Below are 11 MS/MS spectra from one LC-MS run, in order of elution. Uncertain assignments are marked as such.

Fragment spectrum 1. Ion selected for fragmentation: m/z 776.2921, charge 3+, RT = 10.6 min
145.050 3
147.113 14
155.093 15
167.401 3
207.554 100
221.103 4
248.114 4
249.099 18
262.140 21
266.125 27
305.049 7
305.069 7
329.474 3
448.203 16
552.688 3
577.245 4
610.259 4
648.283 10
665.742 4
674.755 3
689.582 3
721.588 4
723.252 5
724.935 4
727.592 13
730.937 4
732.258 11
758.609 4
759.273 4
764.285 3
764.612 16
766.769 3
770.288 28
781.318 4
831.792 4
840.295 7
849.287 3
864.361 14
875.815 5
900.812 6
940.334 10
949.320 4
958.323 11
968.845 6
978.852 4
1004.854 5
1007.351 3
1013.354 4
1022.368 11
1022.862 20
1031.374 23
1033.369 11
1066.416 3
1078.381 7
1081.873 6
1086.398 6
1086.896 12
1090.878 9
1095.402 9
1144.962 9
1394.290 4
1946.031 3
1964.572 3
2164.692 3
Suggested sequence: HQSEQGNQGQESDSEAEGEDK with a calcium ion in place of two protons (+37.947 Da) (unlocalised) 90%
Interpreted peaks:
145.050 3 unknown
147.113 14 y1
155.093 15 unknown
167.401 3 unknown
207.554 100 unknown
221.103 4 unknown
248.114 4 b2-H2O
249.099 18 b2-NH3
262.140 21 y2
266.125 27 b2
305.049 7 unknown
305.069 7 unknown
329.474 3 unknown
448.203 16 y4
552.688 3 unknown
577.245 4 y5
610.259 4 b5
648.283 10 y6
665.742 4 b12-H2O++
674.755 3 unknown
689.582 3 unknown
721.588 4 unknown
723.252 5 b13-H2O++
724.935 4 unknown
727.592 13 unknown
730.937 4 unknown
732.258 11 b13++
758.609 4 unknown
759.273 4 unknown
764.285 3 unknown
764.612 16 unknown
766.769 3 b14-H2O++
770.288 28 parent-H2O+++
781.318 4 b7
831.792 4 unknown
840.295 7 b15++
849.287 3 unknown
864.361 14 y8
875.815 5 b16++
900.812 6 unknown
940.334 10 b17++
949.320 4 unknown
958.323 11 unknown
968.845 6 b18++
978.852 4 y18-H2O++
1004.854 5 unknown
1007.351 3 unknown
1013.354 4 unknown
1022.368 11 y19-H2O++
1022.862 20 y19-NH3++
1031.374 23 y19++
1033.369 11 b19++
1066.416 3 y10
1078.381 7 unknown
1081.873 6 b20-H2O++
1086.398 6 y20-H2O++
1086.896 12 y20-NH3++
1090.878 9 b20++
1095.402 9 y20++
1144.962 9 unknown
1394.290 4 unknown
1946.031 3 unknown
1964.572 3 unknown
2164.692 3 unknown

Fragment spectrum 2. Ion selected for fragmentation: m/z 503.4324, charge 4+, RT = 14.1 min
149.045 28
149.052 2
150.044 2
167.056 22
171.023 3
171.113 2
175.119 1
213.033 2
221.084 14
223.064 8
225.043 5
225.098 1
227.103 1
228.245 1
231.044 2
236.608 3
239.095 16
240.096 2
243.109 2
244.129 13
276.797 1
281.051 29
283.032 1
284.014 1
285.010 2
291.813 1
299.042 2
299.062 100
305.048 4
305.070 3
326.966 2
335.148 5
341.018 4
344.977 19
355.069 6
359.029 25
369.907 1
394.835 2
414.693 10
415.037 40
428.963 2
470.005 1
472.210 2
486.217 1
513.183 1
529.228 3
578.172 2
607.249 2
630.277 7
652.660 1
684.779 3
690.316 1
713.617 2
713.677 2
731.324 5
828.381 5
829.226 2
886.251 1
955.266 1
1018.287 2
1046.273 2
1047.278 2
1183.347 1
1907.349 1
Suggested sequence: C(+39.99)DC(+57.02)SHADGC(+57.02)HPTTGHC(+57.02)R 35%
Interpreted peaks:
149.045 28 unknown
149.052 2 unknown
150.044 2 unknown
167.056 22 unknown
171.023 3 unknown
171.113 2 unknown
175.119 1 y1
213.033 2 unknown
221.084 14 unknown
223.064 8 unknown
225.043 5 unknown
225.098 1 unknown
227.103 1 unknown
228.245 1 unknown
231.044 2 a2
236.608 3 y3++
239.095 16 unknown
240.096 2 unknown
243.109 2 unknown
244.129 13 unknown
276.797 1 y7+++
281.051 29 unknown
283.032 1 unknown
284.014 1 unknown
285.010 2 unknown
291.813 1 unknown
299.042 2 unknown
299.062 100 unknown
305.048 4 unknown
305.070 3 unknown
326.966 2 unknown
335.148 5 y2
341.018 4 unknown
344.977 19 unknown
355.069 6 unknown
359.029 25 unknown
369.907 1 unknown
394.835 2 y10+++
414.693 10 y7++
415.037 40 unknown
428.963 2 unknown
470.005 1 unknown
472.210 2 y3
486.217 1 unknown
513.183 1 unknown
529.228 3 y4
578.172 2 unknown
607.249 2 unknown
630.277 7 y5
652.660 1 unknown
684.779 3 y12++
690.316 1 unknown
713.617 2 unknown
713.677 2 unknown
731.324 5 y6
828.381 5 y7
829.226 2 b7
886.251 1 b8
955.266 1 unknown
1018.287 2 a9
1046.273 2 b9
1047.278 2 b9 isotope
1183.347 1 b10
1907.349 1 unknown

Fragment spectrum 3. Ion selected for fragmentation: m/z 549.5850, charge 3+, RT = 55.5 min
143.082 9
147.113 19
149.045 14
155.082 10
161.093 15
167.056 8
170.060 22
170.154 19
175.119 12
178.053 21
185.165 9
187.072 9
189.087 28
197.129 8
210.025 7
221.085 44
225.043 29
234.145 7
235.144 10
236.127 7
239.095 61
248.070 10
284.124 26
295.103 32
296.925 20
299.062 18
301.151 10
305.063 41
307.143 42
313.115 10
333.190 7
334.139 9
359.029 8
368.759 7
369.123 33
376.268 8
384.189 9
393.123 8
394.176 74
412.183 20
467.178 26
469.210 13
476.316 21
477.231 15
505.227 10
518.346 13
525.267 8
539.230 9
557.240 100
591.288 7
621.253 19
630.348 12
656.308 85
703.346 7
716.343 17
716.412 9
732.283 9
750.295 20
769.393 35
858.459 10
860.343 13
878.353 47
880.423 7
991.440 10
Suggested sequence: TSYDPGEQIVYSC(+57.02)K 99%
Modified residues: carbamidomethylation on C13
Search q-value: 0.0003
Order not shown by the fragments: T1-S2, Y3-D4, P5-G6
Interpreted peaks:
143.082 9 unknown
147.113 19 y1
149.045 14 unknown
155.082 10 int. PG
161.093 15 a2
167.056 8 unknown
170.060 22 unknown
170.154 19 unknown
175.119 12 unknown
178.053 21 unknown
185.165 9 unknown
187.072 9 int. GE
189.087 28 b2
197.129 8 unknown
210.025 7 unknown
221.085 44 unknown
225.043 29 unknown
234.145 7 unknown
235.144 10 unknown
236.127 7 unknown
239.095 61 unknown
248.070 10 int. SC(+57.02)
284.124 26 int. PGE
295.103 32 unknown
296.925 20 unknown
299.062 18 unknown
301.151 10 unknown
305.063 41 unknown
307.143 42 y2
313.115 10 unknown
333.190 7 unknown
334.139 9 b3-H2O
359.029 8 unknown
368.759 7 unknown
369.123 33 unknown
376.268 8 unknown
384.189 9 unknown
393.123 8 unknown
394.176 74 y3
412.183 20 int. PGEQ
467.178 26 b4
469.210 13 unknown
476.316 21 unknown
477.231 15 unknown
505.227 10 unknown
518.346 13 unknown
525.267 8 int. PGEQI
539.230 9 y4-H2O
557.240 100 y4
591.288 7 unknown
621.253 19 b6
630.348 12 unknown
656.308 85 y5
703.346 7 unknown
716.343 17 unknown
716.412 9 unknown
732.283 9 b7-H2O
750.295 20 b7
769.393 35 y6
858.459 10 unknown
860.343 13 b8-H2O
878.353 47 b8
880.423 7 y7-NH3
991.440 10 b9

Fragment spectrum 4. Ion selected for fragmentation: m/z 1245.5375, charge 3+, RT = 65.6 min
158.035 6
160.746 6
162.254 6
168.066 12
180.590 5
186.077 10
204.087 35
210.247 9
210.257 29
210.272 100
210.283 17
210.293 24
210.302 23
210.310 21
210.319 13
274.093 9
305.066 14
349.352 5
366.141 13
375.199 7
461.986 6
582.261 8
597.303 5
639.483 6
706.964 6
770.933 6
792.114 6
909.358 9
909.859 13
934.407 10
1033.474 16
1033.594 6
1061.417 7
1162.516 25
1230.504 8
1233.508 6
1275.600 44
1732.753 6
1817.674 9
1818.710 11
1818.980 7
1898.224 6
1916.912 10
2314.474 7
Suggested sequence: RC(+57.02)SETGGSVVELPTVSQEPSGPSDSETDC(+57.02)M(+15.99)YGNGK isolated at M+1 60%
Interpreted peaks:
158.035 6 unknown
160.746 6 unknown
162.254 6 unknown
168.066 12 unknown
180.590 5 unknown
186.077 10 unknown
204.087 35 unknown
210.247 9 unknown
210.257 29 unknown
210.272 100 unknown
210.283 17 unknown
210.293 24 unknown
210.302 23 unknown
210.310 21 unknown
210.319 13 unknown
274.093 9 unknown
305.066 14 unknown
349.352 5 unknown
366.141 13 b7-NH3++
375.199 7 y4
461.986 6 unknown
582.261 8 unknown
597.303 5 unknown
639.483 6 unknown
706.964 6 unknown
770.933 6 unknown
792.114 6 unknown
909.358 9 y17++
909.859 13 y17++ isotope
934.407 10 b9
1033.474 16 b10
1033.594 6 unknown
1061.417 7 y9
1162.516 25 b11
1230.504 8 unknown
1233.508 6 unknown
1275.600 44 b12
1732.753 6 unknown
1817.674 9 unknown
1818.710 11 unknown
1818.980 7 unknown
1898.224 6 unknown
1916.912 10 b18
2314.474 7 unknown

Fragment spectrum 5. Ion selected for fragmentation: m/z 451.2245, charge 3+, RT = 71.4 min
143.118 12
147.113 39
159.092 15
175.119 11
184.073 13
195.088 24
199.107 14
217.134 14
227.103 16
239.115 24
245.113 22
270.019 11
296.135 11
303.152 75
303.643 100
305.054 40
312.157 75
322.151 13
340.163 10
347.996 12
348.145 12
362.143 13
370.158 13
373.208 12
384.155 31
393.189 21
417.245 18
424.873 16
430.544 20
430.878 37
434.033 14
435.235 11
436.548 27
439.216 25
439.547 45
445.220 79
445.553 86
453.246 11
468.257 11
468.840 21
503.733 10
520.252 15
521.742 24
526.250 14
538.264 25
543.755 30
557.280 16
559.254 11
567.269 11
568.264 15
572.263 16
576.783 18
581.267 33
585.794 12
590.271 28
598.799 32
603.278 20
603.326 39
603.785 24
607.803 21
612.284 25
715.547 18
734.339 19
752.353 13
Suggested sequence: HTTIFEVLPEK with a calcium ion in place of two protons (+37.947 Da); the site is not settled 90%
Interpreted peaks:
143.118 12 unknown
147.113 39 y1
159.092 15 unknown
175.119 11 unknown
184.073 13 unknown
195.088 24 unknown
199.107 14 unknown
217.134 14 unknown
227.103 16 unknown
239.115 24 b2
245.113 22 unknown
270.019 11 unknown
296.135 11 unknown
303.152 75 unknown
303.643 100 unknown
305.054 40 unknown
312.157 75 unknown
322.151 13 b3-H2O
340.163 10 b3
347.996 12 unknown
348.145 12 unknown
362.143 13 unknown
370.158 13 unknown
373.208 12 y3
384.155 31 b6++
393.189 21 unknown
417.245 18 unknown
424.873 16 unknown
430.544 20 unknown
430.878 37 unknown
434.033 14 unknown
435.235 11 b4-H2O
436.548 27 unknown
439.216 25 unknown
439.547 45 unknown
445.220 79 parent-H2O+++
445.553 86 parent-NH3+++
453.246 11 b4
468.257 11 unknown
468.840 21 unknown
503.733 10 unknown
520.252 15 unknown
521.742 24 unknown
526.250 14 unknown
538.264 25 unknown
543.755 30 unknown
557.280 16 y9++
559.254 11 unknown
567.269 11 unknown
568.264 15 unknown
572.263 16 unknown
576.783 18 unknown
581.267 33 unknown
585.794 12 unknown
590.271 28 unknown
598.799 32 y10-H2O++
603.278 20 b10++
603.326 39 unknown
603.785 24 b10++ isotope
607.803 21 y10++
612.284 25 unknown
715.547 18 unknown
734.339 19 y6-H2O
752.353 13 y6

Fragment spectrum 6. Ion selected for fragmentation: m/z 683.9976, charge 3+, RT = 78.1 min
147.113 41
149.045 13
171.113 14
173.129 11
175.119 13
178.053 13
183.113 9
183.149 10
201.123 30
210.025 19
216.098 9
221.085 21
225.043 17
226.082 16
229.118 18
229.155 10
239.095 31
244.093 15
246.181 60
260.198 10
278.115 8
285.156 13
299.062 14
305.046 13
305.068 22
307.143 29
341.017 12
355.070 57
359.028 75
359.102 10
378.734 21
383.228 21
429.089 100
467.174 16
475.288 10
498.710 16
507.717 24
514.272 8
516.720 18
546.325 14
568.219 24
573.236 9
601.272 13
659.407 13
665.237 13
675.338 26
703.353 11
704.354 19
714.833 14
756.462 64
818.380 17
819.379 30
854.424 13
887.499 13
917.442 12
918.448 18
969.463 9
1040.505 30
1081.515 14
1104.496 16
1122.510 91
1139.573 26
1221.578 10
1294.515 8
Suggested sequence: ENVDNLHTSMMPLATNLK with a sodium ion in place of a proton (+21.982 Da); the site is not settled 90%
Interpreted peaks:
147.113 41 y1
149.045 13 unknown
171.113 14 unknown
173.129 11 unknown
175.119 13 unknown
178.053 13 unknown
183.113 9 unknown
183.149 10 unknown
201.123 30 unknown
210.025 19 unknown
216.098 9 a2
221.085 21 unknown
225.043 17 unknown
226.082 16 b2-H2O
229.118 18 unknown
229.155 10 unknown
239.095 31 unknown
244.093 15 b2
246.181 60 unknown
260.198 10 y2
278.115 8 unknown
285.156 13 unknown
299.062 14 unknown
305.046 13 unknown
305.068 22 unknown
307.143 29 unknown
341.017 12 unknown
355.070 57 unknown
359.028 75 unknown
359.102 10 unknown
378.734 21 y7++
383.228 21 int. PLAT
429.089 100 unknown
467.174 16 unknown
475.288 10 y4
498.710 16 unknown
507.717 24 b9-H2O++
514.272 8 unknown
516.720 18 b9++
546.325 14 y5
568.219 24 unknown
573.236 9 b10-H2O++
601.272 13 unknown
659.407 13 y6
665.237 13 unknown
675.338 26 unknown
703.353 11 unknown
704.354 19 unknown
714.833 14 unknown
756.462 64 y7
818.380 17 unknown
819.379 30 unknown
854.424 13 unknown
887.499 13 y8
917.442 12 unknown
918.448 18 unknown
969.463 9 unknown
1040.505 30 unknown
1081.515 14 unknown
1104.496 16 unknown
1122.510 91 unknown
1139.573 26 unknown
1221.578 10 unknown
1294.515 8 b11

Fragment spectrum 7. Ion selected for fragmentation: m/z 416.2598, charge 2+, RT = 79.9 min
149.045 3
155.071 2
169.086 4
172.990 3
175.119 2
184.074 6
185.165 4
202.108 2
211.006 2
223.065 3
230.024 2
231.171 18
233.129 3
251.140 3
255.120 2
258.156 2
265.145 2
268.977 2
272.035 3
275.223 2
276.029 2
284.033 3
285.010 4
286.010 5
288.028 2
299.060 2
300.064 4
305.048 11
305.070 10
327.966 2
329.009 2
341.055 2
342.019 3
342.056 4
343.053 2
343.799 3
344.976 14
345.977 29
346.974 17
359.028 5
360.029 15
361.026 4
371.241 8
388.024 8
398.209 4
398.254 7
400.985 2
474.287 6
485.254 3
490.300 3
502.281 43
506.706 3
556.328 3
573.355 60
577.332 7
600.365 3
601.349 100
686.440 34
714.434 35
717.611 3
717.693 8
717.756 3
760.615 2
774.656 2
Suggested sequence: RTLMVLV 95%
Modified residues: none
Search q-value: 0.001
Order not shown by the fragments: R1-T2
Interpreted peaks:
149.045 3 unknown
155.071 2 unknown
169.086 4 unknown
172.990 3 unknown
175.119 2 unknown
184.074 6 unknown
185.165 4 unknown
202.108 2 unknown
211.006 2 unknown
223.065 3 unknown
230.024 2 unknown
231.171 18 y2
233.129 3 unknown
251.140 3 unknown
255.120 2 unknown
258.156 2 b2
265.145 2 unknown
268.977 2 unknown
272.035 3 unknown
275.223 2 unknown
276.029 2 unknown
284.033 3 unknown
285.010 4 unknown
286.010 5 unknown
288.028 2 unknown
299.060 2 unknown
300.064 4 unknown
305.048 11 unknown
305.070 10 unknown
327.966 2 unknown
329.009 2 unknown
341.055 2 unknown
342.019 3 unknown
342.056 4 unknown
343.053 2 unknown
343.799 3 unknown
344.976 14 unknown
345.977 29 unknown
346.974 17 unknown
359.028 5 unknown
360.029 15 unknown
361.026 4 unknown
371.241 8 b3
388.024 8 unknown
398.209 4 unknown
398.254 7 unknown
400.985 2 unknown
474.287 6 a4
485.254 3 b4-NH3
490.300 3 unknown
502.281 43 b4
506.706 3 unknown
556.328 3 unknown
573.355 60 a5
577.332 7 unknown
600.365 3 unknown
601.349 100 b5
686.440 34 a6
714.434 35 b6
717.611 3 unknown
717.693 8 unknown
717.756 3 unknown
760.615 2 unknown
774.656 2 unknown

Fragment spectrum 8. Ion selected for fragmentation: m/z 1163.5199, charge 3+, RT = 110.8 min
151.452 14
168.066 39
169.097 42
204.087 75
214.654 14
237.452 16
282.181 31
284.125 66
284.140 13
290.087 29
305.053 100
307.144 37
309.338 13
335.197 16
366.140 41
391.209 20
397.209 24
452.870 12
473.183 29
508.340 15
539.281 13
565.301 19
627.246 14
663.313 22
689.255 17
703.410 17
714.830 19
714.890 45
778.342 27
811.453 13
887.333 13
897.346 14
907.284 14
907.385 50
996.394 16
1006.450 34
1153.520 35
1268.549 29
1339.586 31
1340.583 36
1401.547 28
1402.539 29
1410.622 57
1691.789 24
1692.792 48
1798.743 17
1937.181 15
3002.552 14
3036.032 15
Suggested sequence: AHC(+47.98)LSEVEHDTMPADLPAIAADFVEDQEVC(+57.02)K 35%
Interpreted peaks:
151.452 14 unknown
168.066 39 unknown
169.097 42 unknown
204.087 75 unknown
214.654 14 unknown
237.452 16 unknown
282.181 31 int. LPA
284.125 66 int. PAD
284.140 13 unknown
290.087 29 unknown
305.053 100 unknown
307.144 37 y2
309.338 13 unknown
335.197 16 unknown
366.140 41 unknown
391.209 20 unknown
397.209 24 int. PADL
452.870 12 unknown
473.183 29 b4
508.340 15 unknown
539.281 13 int. PAIAAD
565.301 19 int. PADLPA
627.246 14 unknown
663.313 22 y5
689.255 17 b6
703.410 17 unknown
714.830 19 unknown
714.890 45 unknown
778.342 27 y6
811.453 13 unknown
887.333 13 unknown
897.346 14 unknown
907.284 14 unknown
907.385 50 y7
996.394 16 unknown
1006.450 34 y8
1153.520 35 y9
1268.549 29 y10
1339.586 31 y11
1340.583 36 y11 isotope
1401.547 28 b12
1402.539 29 b12 isotope
1410.622 57 y12
1691.789 24 y15
1692.792 48 y15 isotope
1798.743 17 unknown
1937.181 15 unknown
3002.552 14 unknown
3036.032 15 unknown

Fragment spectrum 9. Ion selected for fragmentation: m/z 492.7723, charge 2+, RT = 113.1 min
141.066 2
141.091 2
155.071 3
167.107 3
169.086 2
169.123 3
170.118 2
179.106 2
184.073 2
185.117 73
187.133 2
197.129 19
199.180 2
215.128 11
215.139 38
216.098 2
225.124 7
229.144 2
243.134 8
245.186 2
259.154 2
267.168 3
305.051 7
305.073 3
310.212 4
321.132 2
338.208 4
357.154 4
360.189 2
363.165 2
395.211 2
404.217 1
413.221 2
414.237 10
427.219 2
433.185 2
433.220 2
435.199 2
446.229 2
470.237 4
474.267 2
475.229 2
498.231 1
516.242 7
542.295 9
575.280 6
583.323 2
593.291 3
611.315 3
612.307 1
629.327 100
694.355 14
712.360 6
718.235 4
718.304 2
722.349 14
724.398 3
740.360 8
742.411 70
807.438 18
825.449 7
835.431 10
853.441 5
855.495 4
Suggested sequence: EIIQPAE(+57.02)K 45%; else EIIQPAEK(+57.02) 15%
Interpreted peaks, assuming the first:
141.066 2 unknown
141.091 2 unknown
155.071 3 unknown
167.107 3 unknown
169.086 2 unknown
169.123 3 unknown
170.118 2 unknown
179.106 2 unknown
184.073 2 unknown
185.117 73 unknown
187.133 2 unknown
197.129 19 unknown
199.180 2 unknown
215.128 11 unknown
215.139 38 a2
216.098 2 unknown
225.124 7 b2-H2O
229.144 2 unknown
243.134 8 b2
245.186 2 unknown
259.154 2 unknown
267.168 3 unknown
305.051 7 unknown
305.073 3 unknown
310.212 4 unknown
321.132 2 unknown
338.208 4 b3-H2O
357.154 4 unknown
360.189 2 unknown
363.165 2 unknown
395.211 2 unknown
404.217 1 y3
413.221 2 unknown
414.237 10 unknown
427.219 2 unknown
433.185 2 unknown
433.220 2 unknown
435.199 2 unknown
446.229 2 unknown
470.237 4 unknown
474.267 2 unknown
475.229 2 unknown
498.231 1 unknown
516.242 7 unknown
542.295 9 unknown
575.280 6 unknown
583.323 2 unknown
593.291 3 unknown
611.315 3 y5-H2O
612.307 1 unknown
629.327 100 y5
694.355 14 unknown
712.360 6 unknown
718.235 4 unknown
718.304 2 unknown
722.349 14 unknown
724.398 3 y6-H2O
740.360 8 unknown
742.411 70 y6
807.438 18 unknown
825.449 7 unknown
835.431 10 unknown
853.441 5 unknown
855.495 4 y7

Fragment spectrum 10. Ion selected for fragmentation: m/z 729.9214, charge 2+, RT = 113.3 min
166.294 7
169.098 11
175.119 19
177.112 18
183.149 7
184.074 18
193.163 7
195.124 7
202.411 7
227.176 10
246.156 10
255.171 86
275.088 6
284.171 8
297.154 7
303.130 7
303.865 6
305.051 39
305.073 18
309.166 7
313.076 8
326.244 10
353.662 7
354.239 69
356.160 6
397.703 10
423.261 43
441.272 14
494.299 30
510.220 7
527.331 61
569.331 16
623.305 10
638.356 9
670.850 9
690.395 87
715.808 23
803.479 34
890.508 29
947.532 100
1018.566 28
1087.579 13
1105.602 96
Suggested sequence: (+27.99)-LLVSAGSLYPAIAR 90%
Modified residues: formylation on the N-terminus
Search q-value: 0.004
Order not shown by the fragments: L1-L2, P10-I12
Interpreted peaks:
166.294 7 unknown
169.098 11 int. PA
175.119 19 y1
177.112 18 unknown
183.149 7 unknown
184.074 18 unknown
193.163 7 unknown
195.124 7 unknown
202.411 7 unknown
227.176 10 a2
246.156 10 y2
255.171 86 b2
275.088 6 unknown
284.171 8 unknown
297.154 7 unknown
303.130 7 int. SAGS
303.865 6 unknown
305.051 39 unknown
305.073 18 unknown
309.166 7 unknown
313.076 8 unknown
326.244 10 a3
353.662 7 unknown
354.239 69 b3
356.160 6 unknown
397.703 10 unknown
423.261 43 b4-H2O
441.272 14 b4
494.299 30 b5-H2O
510.220 7 unknown
527.331 61 y5
569.331 16 b6
623.305 10 unknown
638.356 9 b7-H2O
670.850 9 unknown
690.395 87 y6
715.808 23 unknown
803.479 34 y7
890.508 29 y8
947.532 100 y9
1018.566 28 y10
1087.579 13 unknown
1105.602 96 y11

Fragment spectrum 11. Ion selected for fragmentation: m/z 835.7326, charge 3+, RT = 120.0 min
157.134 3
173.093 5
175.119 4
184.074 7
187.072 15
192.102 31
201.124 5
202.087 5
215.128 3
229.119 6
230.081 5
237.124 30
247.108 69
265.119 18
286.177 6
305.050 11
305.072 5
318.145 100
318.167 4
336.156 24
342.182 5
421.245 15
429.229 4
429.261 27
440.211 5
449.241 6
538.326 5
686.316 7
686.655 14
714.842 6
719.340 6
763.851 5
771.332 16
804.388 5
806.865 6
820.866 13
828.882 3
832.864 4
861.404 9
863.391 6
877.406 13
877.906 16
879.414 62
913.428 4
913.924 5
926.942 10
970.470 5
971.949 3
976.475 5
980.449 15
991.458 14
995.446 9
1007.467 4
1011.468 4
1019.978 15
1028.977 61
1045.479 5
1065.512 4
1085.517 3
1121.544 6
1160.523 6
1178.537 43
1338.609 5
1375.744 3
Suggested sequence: YTALPPFTFESGISDPVEVIVEG plus a calcium ion in place of two protons (+37.947 Da), site not determined 40%
Interpreted peaks:
157.134 3 unknown
173.093 5 int. TA
175.119 4 unknown
184.074 7 unknown
187.072 15 y2-H2O
192.102 31 unknown
201.124 5 int. IS
202.087 5 unknown
215.128 3 unknown
229.119 6 int. VE
230.081 5 unknown
237.124 30 a2
247.108 69 b2-H2O
265.119 18 b2
286.177 6 int. TAL
305.050 11 unknown
305.072 5 unknown
318.145 100 b3-H2O
318.167 4 unknown
336.156 24 b3
342.182 5 int. PPF
421.245 15 a4
429.229 4 unknown
429.261 27 unknown
440.211 5 unknown
449.241 6 b4
538.326 5 unknown
686.316 7 unknown
686.655 14 unknown
714.842 6 unknown
719.340 6 int. PPFTFE
763.851 5 unknown
771.332 16 unknown
804.388 5 unknown
806.865 6 unknown
820.866 13 unknown
828.882 3 unknown
832.864 4 unknown
861.404 9 y8-H2O
863.391 6 unknown
877.406 13 unknown
877.906 16 unknown
879.414 62 y8
913.428 4 unknown
913.924 5 unknown
926.942 10 unknown
970.470 5 unknown
971.949 3 unknown
976.475 5 unknown
980.449 15 unknown
991.458 14 unknown
995.446 9 unknown
1007.467 4 unknown
1011.468 4 unknown
1019.978 15 unknown
1028.977 61 unknown
1045.479 5 unknown
1065.512 4 unknown
1085.517 3 unknown
1121.544 6 unknown
1160.523 6 unknown
1178.537 43 unknown
1338.609 5 y13
1375.744 3 unknown

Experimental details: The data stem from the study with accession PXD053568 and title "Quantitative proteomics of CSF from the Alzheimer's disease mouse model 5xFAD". The origin of the sample is Mus musculus. Experimental condition: material: cerebrospinal fluid. The proteins were cleaved with trypsin. Run on Q Exactive HF, fragmented with HCD.